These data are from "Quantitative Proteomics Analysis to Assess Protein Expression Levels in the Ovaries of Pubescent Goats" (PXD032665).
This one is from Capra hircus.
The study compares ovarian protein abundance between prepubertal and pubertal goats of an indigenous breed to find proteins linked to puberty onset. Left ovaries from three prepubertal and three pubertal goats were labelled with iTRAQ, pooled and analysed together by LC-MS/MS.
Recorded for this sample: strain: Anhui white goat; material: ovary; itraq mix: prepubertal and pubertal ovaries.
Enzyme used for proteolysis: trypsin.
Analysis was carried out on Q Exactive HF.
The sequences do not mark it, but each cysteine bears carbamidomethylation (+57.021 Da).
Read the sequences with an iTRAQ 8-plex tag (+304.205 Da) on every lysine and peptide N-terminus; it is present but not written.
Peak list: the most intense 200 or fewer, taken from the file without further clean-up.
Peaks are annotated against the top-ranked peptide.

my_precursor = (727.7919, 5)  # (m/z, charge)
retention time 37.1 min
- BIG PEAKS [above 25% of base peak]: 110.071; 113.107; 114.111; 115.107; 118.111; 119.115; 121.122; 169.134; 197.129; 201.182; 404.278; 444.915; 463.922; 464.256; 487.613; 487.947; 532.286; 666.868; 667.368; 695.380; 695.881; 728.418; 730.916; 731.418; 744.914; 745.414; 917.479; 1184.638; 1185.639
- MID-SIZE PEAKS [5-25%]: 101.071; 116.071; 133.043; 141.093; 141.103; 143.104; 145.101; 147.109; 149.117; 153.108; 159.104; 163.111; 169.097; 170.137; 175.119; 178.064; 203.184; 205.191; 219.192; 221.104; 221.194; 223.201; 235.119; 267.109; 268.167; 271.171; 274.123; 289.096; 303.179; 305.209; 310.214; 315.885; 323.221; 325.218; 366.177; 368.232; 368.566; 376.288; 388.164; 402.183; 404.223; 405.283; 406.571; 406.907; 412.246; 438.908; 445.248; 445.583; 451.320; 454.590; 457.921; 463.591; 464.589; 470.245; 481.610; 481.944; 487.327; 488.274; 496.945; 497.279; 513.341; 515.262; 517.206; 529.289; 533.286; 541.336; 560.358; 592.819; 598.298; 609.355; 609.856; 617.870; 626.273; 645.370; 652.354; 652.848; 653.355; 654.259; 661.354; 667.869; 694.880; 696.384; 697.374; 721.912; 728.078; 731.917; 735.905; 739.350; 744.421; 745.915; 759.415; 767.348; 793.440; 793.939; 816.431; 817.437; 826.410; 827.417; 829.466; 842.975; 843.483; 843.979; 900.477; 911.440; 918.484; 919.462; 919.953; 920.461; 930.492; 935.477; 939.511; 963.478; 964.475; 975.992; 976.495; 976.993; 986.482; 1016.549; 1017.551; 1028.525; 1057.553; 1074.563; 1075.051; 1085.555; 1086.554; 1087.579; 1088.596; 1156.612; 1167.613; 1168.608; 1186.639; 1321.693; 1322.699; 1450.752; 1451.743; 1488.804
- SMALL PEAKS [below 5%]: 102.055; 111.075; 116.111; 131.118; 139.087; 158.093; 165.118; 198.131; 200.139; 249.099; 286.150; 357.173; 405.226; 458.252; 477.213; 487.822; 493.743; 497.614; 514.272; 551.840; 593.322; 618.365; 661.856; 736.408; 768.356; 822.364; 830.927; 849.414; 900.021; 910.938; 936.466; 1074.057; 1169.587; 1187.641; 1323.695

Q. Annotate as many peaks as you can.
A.
101.071,imm. Q
102.055,imm. E
110.071,imm. H
111.075,imm. H iso1
113.107,reporter
114.111,reporter
115.107,reporter
116.111,reporter
118.111,reporter
119.115,reporter
121.122,reporter
133.043,imm. C(cam)
141.103,internal PA-CO
158.093,y1-NH3
169.097,internal PA
169.134,internal VP-CO
170.137,internal VP-CO iso1
175.119,y1
197.129,internal VP
198.131,internal VP iso1
235.119,internal HP
249.099,internal EH-H2O
267.109,internal EH
268.167,internal PAV
271.171,b2(2+)
274.123,internal IC
286.150,y2-NH3
289.096,internal CQ
303.179,y2
305.209,tag ion
310.214,internal PVI
325.218,b3(3+)
357.173,internal QVE
366.177,internal VEH
368.232,b4(3+)
368.566,b4(3+) iso1
376.288,a1
388.164,internal CQV
404.223,y3
404.278,b1
405.226,internal HPAV
405.283,b1 iso1
406.571,b5(3+)
406.907,b5(3+) iso1
444.915,b6(3+)
445.248,b6(3+) iso1
445.583,b6(3+) iso2
463.922,b7(3+)
464.256,b7(3+) iso1
464.589,b7(3+) iso2
470.245,internal PVIC
487.327,b3(2+)
496.945,b8(3+)
497.279,b8(3+) iso1
497.614,b8(3+) iso2
513.341,a2
514.272,y4-H2O
515.262,y4-NH3
517.206,internal CQVE
529.289,b9(3+)
532.286,y4
533.286,y4 iso1
541.336,b2
551.840,b4(2+)
592.819,y11(2+)
593.322,y11(2+) iso1
598.298,internal PVICQ
609.355,b5(2+)
609.856,b5(2+) iso1
645.370,y5
652.354,y12-H2O(2+)
652.848,y12-NH3(2+)
653.355,y12-NH3(2+) iso1
661.354,y12(2+)
661.856,y12(2+) iso1
666.868,b6(2+)
667.368,b6(2+) iso1
667.869,b6(2+) iso2
695.380,b7(2+)
695.881,b7(2+) iso1
696.384,b7(2+) iso2
735.905,b8-H2O(2+)
736.408,b8-H2O(2+) iso1
744.914,b8(2+)
745.414,b8(2+) iso1
745.915,b8(2+) iso2
759.415,y6
793.440,b9(2+)
793.939,b9(2+) iso1
816.431,y7
817.437,y7 iso1
830.927,y15-NH3(2+)
842.975,b10(2+)
843.483,b10(2+) iso1
843.979,b10(2+) iso2
910.938,y16-NH3(2+)
911.440,y16-NH3(2+) iso1
917.479,y8
918.484,y8 iso1
919.462,y16(2+)
975.992,y17(2+)
976.495,y17(2+) iso1
976.993,y17(2+) iso2
1016.549,y9
1017.551,y9 iso1
1074.057,y19(2+)
1074.563,y19(2+) iso1
1087.579,y10
1167.613,y11-NH3
1168.608,y11-NH3 iso1
1184.638,y11
1185.639,y11 iso1
1186.639,y11 iso2
1187.641,y11 iso3
1321.693,y12
1322.699,y12 iso1
1323.695,y12 iso2
1450.752,y13
1451.743,y13 iso1
1488.804,b8

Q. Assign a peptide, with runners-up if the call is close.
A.
  VHKEDDGVPVICQVEHPAVTGNLQTQR | 99%

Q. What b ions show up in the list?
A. b1, b2, b3, b4, b5, b6, b7, b8, b9 and b10.

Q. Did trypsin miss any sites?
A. Yes: after K3 (1 in all).

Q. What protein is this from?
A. Cell adhesion molecule 1 (CADM1, A0A452G5C9), residues 200 to 226 (other genes whose proteins hold it: 4).

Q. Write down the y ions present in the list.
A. y1, y2, y3, y4, y5, y6, y7, y8, y9, y10, y11, y12, y13, y16, y17 and y19.